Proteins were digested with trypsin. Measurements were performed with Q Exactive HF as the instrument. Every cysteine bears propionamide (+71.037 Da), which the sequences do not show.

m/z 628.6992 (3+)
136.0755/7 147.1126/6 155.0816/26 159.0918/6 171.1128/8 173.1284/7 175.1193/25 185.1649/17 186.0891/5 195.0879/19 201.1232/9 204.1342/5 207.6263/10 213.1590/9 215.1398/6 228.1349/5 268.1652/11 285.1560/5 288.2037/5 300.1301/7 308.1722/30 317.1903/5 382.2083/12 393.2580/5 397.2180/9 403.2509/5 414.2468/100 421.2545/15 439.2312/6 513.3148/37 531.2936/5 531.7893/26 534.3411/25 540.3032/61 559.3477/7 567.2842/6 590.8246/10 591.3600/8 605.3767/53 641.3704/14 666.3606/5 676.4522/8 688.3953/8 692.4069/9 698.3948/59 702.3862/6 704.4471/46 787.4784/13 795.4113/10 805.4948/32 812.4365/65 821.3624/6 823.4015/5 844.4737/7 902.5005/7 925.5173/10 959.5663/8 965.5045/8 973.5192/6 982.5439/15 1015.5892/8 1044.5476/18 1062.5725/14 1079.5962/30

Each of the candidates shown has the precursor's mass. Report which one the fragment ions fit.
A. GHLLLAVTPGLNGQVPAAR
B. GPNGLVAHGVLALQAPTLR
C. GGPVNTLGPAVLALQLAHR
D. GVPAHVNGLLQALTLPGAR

A, which is GHLLLAVTPGLNGQVPAAR. b and y ions matched: 22 for A, 5 for B, 1 for C and 3 for D.

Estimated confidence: 99%
Matched peaks: 155.0816 is int. PG, 171.1128 is int. AV, 173.1284 is int. VT-CO, 175.1193 is y(1), 186.0891 is int. GQ, 195.0879 is b(2), 201.1232 is int. VT, 207.6263 is y(4)^2+, 228.1349 is int. LN, 268.1652 is int. PGL, 285.1560 is int. GLN, 300.1301 is int. NGQ, 308.1722 is b(3), 317.1903 is y(3), 382.2083 is int. PGLN, 393.2580 is a(4), 397.2180 is y(4)-NH3, 403.2509 is b(8)^2+, 414.2468 is y(4), 421.2545 is b(4), 439.2312 is int. PGLNG, 513.3148 is y(5), 531.7893 is y(11)-NH3^2+, 534.3411 is b(5), 540.3032 is y(11)^2+, 590.8246 is y(12)^2+, 605.3767 is b(6), 641.3704 is y(6), 676.4522 is a(7), 698.3948 is y(7), 704.4471 is b(7), 787.4784 is b(8)-H2O, 795.4113 is y(8)-NH3, 805.4948 is b(8), 812.4365 is y(8), 925.5173 is y(9), 959.5663 is b(10), 982.5439 is y(10), 1062.5725 is y(11)-NH3, 1079.5962 is y(11)